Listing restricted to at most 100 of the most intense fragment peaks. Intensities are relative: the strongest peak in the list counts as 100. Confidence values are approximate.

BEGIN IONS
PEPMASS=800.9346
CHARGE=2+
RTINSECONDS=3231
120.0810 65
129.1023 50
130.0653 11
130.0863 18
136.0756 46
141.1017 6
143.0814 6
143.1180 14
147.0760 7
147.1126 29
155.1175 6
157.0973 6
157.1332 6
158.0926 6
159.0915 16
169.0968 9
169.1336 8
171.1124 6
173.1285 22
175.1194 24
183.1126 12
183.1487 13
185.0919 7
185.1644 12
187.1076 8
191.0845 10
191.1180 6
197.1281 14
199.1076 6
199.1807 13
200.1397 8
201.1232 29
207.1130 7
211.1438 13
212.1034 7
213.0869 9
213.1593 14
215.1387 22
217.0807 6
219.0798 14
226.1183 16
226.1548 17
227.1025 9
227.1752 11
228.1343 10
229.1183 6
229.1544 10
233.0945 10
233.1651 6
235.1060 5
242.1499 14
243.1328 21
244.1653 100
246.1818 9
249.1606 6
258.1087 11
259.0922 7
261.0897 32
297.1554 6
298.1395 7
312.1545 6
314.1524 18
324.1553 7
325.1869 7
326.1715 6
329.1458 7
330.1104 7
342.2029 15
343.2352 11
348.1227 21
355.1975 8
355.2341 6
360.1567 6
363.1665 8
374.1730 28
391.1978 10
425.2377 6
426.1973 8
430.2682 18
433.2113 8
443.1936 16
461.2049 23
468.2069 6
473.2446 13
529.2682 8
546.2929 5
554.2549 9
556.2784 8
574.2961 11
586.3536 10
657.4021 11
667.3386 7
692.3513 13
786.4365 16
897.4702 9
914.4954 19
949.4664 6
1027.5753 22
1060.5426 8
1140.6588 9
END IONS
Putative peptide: LSMELLQEAGVSVPK
Probability correct: 99%
Elemental formula: C70H121N17O23S
Calculated monoisotopic mass: 1599.8542 Da
Precursor error: +0.3 ppm
Bonds covered: 11 of 14
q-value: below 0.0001
Protein: Succinate--CoA ligase [ADP-forming] subunit beta, mitochondrial (Sucla2, Q9Z2I9)
Location: 59-73
Species: Mus musculus
Measured neutral mass: 1599.855 Da
Cleavage: one end was not made by the enzyme
Residues whose order the peaks leave open: L1-S2, M3-E4, G10-V11
Identified fragments: 147.1126 -> y1; 244.1653 -> y2; 343.2352 -> y3; 430.2682 -> y4; 586.3536 -> y6; 657.4021 -> y7; 786.4365 -> y8; 914.4954 -> y9; 1027.5753 -> y10; 1140.6588 -> y11; 201.1232 -> b2; 461.2049 -> b4; 574.2961 -> b5; 129.1023 -> y1-H2O; 130.0863 -> y1-NH3; 226.1548 -> y2-H2O; 897.4702 -> y9-NH3; 183.1126 -> b2-H2O; 314.1524 -> b3-H2O; 443.1936 -> b4-H2O; 556.2784 -> b5-H2O; 173.1285 -> a2; 433.2113 -> a4; 546.2929 -> a5; 228.1343 -> internal-AGV; 258.1087 -> internal-EAG; 329.1458 -> internal-QEA; 330.1104 -> internal-SME-H2O; 348.1227 -> internal-SME; 355.2341 -> internal-LLQ; 374.1730 -> internal-MEL

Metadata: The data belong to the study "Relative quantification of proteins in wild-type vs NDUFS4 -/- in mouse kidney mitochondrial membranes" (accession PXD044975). Material from Mus musculus was analysed. Proteolysis: trypsin. MS2 spectra: HCD, acquired on Q Exactive HF.